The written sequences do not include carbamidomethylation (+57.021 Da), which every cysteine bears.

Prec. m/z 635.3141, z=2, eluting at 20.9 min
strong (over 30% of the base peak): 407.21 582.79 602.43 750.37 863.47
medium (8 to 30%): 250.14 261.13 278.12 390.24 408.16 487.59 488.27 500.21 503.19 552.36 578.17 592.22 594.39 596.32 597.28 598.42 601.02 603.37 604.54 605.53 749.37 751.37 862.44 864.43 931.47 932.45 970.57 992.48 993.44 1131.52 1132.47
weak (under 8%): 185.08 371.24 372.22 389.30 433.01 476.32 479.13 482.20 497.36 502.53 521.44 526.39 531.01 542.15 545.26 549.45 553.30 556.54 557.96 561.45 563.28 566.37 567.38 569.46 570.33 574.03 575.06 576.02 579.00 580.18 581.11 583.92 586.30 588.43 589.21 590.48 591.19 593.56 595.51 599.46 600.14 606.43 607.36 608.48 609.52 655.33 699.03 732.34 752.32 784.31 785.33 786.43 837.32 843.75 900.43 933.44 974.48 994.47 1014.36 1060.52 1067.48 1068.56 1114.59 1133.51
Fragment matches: 185.08 -> y1, 371.24 -> y3, 500.21 -> y4, 750.37 -> y6, 863.47 -> y7, 992.48 -> y8, 278.12 -> b2, 407.21 -> b3, 970.57 -> b8, 482.20 -> y4-H2O, 596.32 -> y5-H2O, 597.28 -> y5-NH3, 732.34 -> y6-H2O, 974.48 -> y8-H2O, 261.13 -> b2-NH3, 390.24 -> b3-NH3, 503.19 -> b4-NH3, 1067.48 -> b9-H2O, 1068.56 -> b9-NH3, 250.14 -> a2, 408.16 -> b3 isotope, 598.42 -> y5-NH3 isotope, 751.37 -> y6 isotope, 864.43 -> y7 isotope, 993.44 -> y8 isotope
Top hit: NYEIK[Label:13C(6)15N(2)]NEADR[Label:13C(6)15N(4)] (confidence 99%)
PTMs: a heavy SILAC label on K5 and a heavy SILAC label on R10
Formula: C40[13C]12H82N10[15N]6O20
Calculated mass: 1268.6116 Da
Cleavages seen: 7 of 9
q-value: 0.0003
Protein match: Actin-related protein 2/3 complex subunit 3 (ARPC3, O15145)
Organism: Homo sapiens
Measured neutral mass: 1268.614 Da
Residues the ladder does not order: N1-Y2, K5-N6

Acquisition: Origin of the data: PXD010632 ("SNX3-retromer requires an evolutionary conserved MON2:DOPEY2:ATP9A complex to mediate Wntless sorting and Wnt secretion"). The sample was sourced from Homo sapiens. Experimental condition: strain: RPE-1; material: cell lysate; extract: GFP nanotrap immunoprecipitation; silac channels: GFP (light), GFP-SNX3 (medium), GFP-SNX12 (heavy). Protease: trypsin. Fragmentation was carried out by CID, with LTQ Orbitrap Velos as the instrument. Expect fragment mass errors of up to 0.5 m/z.